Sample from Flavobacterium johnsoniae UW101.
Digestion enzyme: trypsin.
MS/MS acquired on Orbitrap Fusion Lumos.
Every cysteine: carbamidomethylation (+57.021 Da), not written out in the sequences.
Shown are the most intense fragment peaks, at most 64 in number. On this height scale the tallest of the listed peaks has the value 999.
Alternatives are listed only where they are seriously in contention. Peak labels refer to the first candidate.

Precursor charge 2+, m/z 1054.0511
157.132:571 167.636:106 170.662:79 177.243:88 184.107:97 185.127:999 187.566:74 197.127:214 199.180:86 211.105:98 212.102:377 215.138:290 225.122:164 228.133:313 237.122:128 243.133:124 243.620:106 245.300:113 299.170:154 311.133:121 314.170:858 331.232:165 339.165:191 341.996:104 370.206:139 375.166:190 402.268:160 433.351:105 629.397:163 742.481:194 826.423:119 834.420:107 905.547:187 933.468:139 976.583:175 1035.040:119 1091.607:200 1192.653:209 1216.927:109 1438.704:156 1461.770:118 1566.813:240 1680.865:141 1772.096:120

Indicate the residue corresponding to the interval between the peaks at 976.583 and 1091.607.
Gap 115.024: asparagine (N) with deamidation, residue mass 115.027.

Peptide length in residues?
19 residues.

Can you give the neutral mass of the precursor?
Neutral mass: 2106.088 Da; formula: (m/z − 1.00728) × 2.

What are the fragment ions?
y3 +ALK 331.232 | y4 +A 402.268 | y6 +NL 629.397 | y7 +L 742.481 | y8 +Y 905.547 | y9 +A 976.583 | y10 +N[Deamidated] 1091.607 | y11 +T 1192.653 | y14 +PNY 1566.813 | y15 +N 1680.865 | b2 +AI 185.127 | b3 +E 314.170 | a2 157.132 | int(NP-CO) 184.107 | int(NP) 212.102 | int(IE-CO) 215.138 | int(IE-H2O) 225.122 | int(IN) 228.133 | int(IE) 243.133 | int(NLA) 299.170 | int(NLAA) 370.206 | int(PNY) 375.166

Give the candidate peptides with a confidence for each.
  AIEINPNYTN[Deamidated]AYLNLAALK, 99%

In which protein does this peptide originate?
Tetratricopeptide TPR_2 repeat protein (Fjoh_2585, A5FGQ1), residues 325 to 343.

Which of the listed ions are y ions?
y3, y4, y6, y7, y8, y9, y10, y11, y14 and y15.